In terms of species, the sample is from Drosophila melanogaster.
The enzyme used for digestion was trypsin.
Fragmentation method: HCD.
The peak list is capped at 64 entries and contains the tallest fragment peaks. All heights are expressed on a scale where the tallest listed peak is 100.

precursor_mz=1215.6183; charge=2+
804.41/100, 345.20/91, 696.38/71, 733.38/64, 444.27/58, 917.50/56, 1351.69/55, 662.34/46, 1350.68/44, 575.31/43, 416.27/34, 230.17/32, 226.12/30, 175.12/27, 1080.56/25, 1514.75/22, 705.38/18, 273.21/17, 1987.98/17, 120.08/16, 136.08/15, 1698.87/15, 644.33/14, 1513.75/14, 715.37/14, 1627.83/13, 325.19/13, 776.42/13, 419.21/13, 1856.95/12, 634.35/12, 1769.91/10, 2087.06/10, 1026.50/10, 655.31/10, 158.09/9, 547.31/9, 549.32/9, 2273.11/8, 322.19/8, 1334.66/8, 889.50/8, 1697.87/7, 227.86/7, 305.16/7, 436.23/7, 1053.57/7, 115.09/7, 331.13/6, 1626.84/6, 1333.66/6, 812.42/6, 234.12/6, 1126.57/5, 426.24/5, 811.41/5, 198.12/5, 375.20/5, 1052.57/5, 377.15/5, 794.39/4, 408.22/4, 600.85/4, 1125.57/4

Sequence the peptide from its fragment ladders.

For the precursor at m/z 1215.6183 in charge state 2+, the neutral mass is 2429.222 Da.

y series, reading in from the C-terminus, initial value water plus a proton (19.018):
y1 175.12: +156.10 = R
y2 322.19: +147.07 = F
y3 436.23: +114.04 = N
y4 549.32: +113.09 = L/I
y5 696.38: +147.06 = F
y6 811.41: +115.03 = D
y8 1026.50: +215.09 = a gap that may be N + T, or Q + S (this step gives no order)
y9 1125.57: +99.07 = V
y11 1350.68: +225.11 = a gap that may be P + Q (this step gives no order)
y12 1513.75: +163.07 = Y
y13 1626.84: +113.09 = L/I
y14 1697.87: +71.03 = A
Going from the last y ion to the whole peptide (MH+): 732.36 = an unread stretch

b ladder from the N-terminus, baseline proton = 1.007:
b1 345.20: +344.19 = D with the terminal +229.16
b2 444.27: +99.07 = V
b3 575.31: +131.04 = M
b4 662.34: +87.03 = S
b5 733.38: +71.04 = A
b6 804.41: +71.03 = A
b7 917.50: +113.09 = L/I
b8 1080.56: +163.06 = Y

Result: (+229.16)-DVMSAALY[225.11]V[215.09]DFLNFR, incomplete where a mass is shown. Read L as L or I.

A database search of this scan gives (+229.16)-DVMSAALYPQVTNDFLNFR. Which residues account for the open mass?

PQ weighs 225.111, for the gap of 225.11.
TN weighs 215.091, for the gap of 215.09.
Peptide mass: 2429.225 Da (calculated).

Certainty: 99%
Peaks accounted for: 120.08: immonium F, 136.08: immonium Y, 158.09: y1-NH3, 175.12: y1, 198.12: int PQ-CO, 226.12: int PQ, 230.17: intact tag, 305.16: y2-NH3, 322.19: y2, 325.19: int PQV, 331.13: int TND, 345.20: b1, 375.20: int FLN, 377.15: int NDF, 416.27: a2, 419.21: y3-NH3, 426.24: int PQVT, 436.23: y3, 444.27: b2, 547.31: a3, 549.32: y4, 575.31: b3, 634.35: a4, 644.33: b4-H2O, 655.31: int PQVTND, 662.34: b4, 696.38: y5, 705.38: a5, 715.37: b5-H2O, 733.38: b5, 776.42: a6, 794.39: y6-NH3, 804.41: b6, 811.41: y6, 889.50: a7, 917.50: b7, 1026.50: y8, 1052.57: a8, 1080.56: b8, 1125.57: y9, 1126.57: y9 isotope, 1333.66: y11-NH3, 1334.66: y11-NH3 isotope, 1350.68: y11, 1351.69: y11 isotope, 1513.75: y12, 1514.75: y12 isotope, 1626.84: y13, 1697.87: y14, 1698.87: y14 isotope